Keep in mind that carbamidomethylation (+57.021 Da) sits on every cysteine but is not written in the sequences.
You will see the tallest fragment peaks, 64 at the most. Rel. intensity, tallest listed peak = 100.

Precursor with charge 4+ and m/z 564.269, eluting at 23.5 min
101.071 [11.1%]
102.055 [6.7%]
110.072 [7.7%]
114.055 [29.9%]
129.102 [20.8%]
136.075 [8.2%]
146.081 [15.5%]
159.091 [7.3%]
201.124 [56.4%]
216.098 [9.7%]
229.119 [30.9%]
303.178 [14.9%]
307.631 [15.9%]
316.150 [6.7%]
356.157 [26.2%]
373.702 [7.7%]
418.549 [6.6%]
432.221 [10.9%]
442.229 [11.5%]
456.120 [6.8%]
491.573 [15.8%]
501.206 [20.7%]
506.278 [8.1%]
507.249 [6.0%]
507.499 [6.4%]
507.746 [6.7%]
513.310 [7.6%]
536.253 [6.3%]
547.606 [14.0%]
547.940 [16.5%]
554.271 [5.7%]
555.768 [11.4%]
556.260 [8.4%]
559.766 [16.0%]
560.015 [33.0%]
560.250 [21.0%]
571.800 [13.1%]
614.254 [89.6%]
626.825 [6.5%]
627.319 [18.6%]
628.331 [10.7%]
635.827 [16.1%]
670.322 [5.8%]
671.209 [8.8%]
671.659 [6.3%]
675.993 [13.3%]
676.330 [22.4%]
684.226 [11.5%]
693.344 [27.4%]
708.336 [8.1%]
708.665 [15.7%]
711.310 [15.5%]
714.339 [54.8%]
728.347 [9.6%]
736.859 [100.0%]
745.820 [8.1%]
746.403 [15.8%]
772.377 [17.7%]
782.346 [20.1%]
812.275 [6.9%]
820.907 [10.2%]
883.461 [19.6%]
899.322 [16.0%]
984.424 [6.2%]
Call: [+42.0106]-ADNRDPASDQMKHWKEQR
Confidence in the match: near certain, 99%
Chemical formula: C93H144N32O32S
Calculated monoisotopic mass: 2253.0345 Da
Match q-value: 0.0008
Protein's organism: Bos taurus
Measured neutral mass: 2253.047 Da
Order taken from the database: N3-D5, W14-K15, Q17-R18
Assigned peaks:
  736.859 y11++
  614.254 b5
  714.339 y17+++
  560.015 parent-NH3++++
  114.055 b1
  693.344 y10++
  356.157 b6++
  676.330 y16+++ M+1
  501.206 internal DNRD
  782.346 b7
  883.461 y6
  627.319 y9-NH3++
  772.377 y12++
  547.940 y13+++ M+1
  635.827 y9++
  559.766 parent-H2O++++
  307.631 b5++
  491.573 y11+++
  746.403 y5
  711.310 b6
  303.178 y2
  547.606 y13+++
  675.993 y16+++
  571.800 y8++
  442.229 y6++
  101.071 imm Q
  432.221 y3
  820.907 y13++
  728.347 y11-NH3++
  506.278 y7++
  110.072 imm H
  373.702 y5++
  159.091 imm W
  102.055 imm E
  507.746 y16++++ M+2
  626.825 y9-H2O++
  507.499 y16++++ M+1
  507.249 y16++++

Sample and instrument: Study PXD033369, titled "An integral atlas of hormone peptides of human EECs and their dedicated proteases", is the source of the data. Species sampled: Homo sapiens. Experimental condition: genotype: wild type. The peptides were measured without protease digestion. The mass spectrometer used for acquisition was Orbitrap Exploris 480.